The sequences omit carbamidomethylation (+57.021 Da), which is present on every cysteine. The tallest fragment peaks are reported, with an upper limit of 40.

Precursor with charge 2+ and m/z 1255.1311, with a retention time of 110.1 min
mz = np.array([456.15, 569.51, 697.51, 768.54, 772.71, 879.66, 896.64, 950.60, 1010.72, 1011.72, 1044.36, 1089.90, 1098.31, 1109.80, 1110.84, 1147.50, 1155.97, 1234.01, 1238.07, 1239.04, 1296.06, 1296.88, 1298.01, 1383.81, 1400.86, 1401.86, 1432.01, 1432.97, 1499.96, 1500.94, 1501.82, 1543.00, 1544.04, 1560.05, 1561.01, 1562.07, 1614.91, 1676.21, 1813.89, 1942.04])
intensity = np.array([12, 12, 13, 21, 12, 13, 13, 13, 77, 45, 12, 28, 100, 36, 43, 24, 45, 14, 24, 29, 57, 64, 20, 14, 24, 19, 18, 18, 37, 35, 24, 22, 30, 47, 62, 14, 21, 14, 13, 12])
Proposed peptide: SIDFNEEDQK[Label:13C(6)15N(2)]WVNQAQLLTSK[Label:13C(6)15N(2)]
Confidence: 0.99
Formula: C97[13C]12H169N25[15N]4O38
Calculated mass: 2508.2467 Da
Intensity explained: 47%
Bond coverage: 10 of 20
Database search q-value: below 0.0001
Source protein: Ribosome-binding ATPase YchF (ychF, A0A0H3K6X1)
Location: 180-200
Protein's organism: Staphylococcus aureus
Measured neutral mass: 2508.248 Da
Marked peaks: 1010.72 y9, 1296.06 y11, 1560.05 y13, 1011.72 y9 13C, 1499.96 b12, 1109.80 y10, 1500.94 b12 13C, 1400.86 b11, 1543.00 y13-NH3, 768.54 y7, 1401.86 b11 13C, 1432.97 y12 13C, 1432.01 y12, 1383.81 b11-NH3, 950.60 b8, 896.64 y8, 879.66 y8-NH3, 697.51 y6, 456.15 y4, 569.51 y5

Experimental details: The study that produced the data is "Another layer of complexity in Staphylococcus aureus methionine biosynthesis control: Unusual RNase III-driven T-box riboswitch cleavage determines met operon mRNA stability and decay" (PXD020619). Species sampled: Staphylococcus aureus subsp. aureus str. Newman. Digest: trypsin. Fragmented by CID. Fragments were measured at unit resolution, so match them within 0.5 m/z.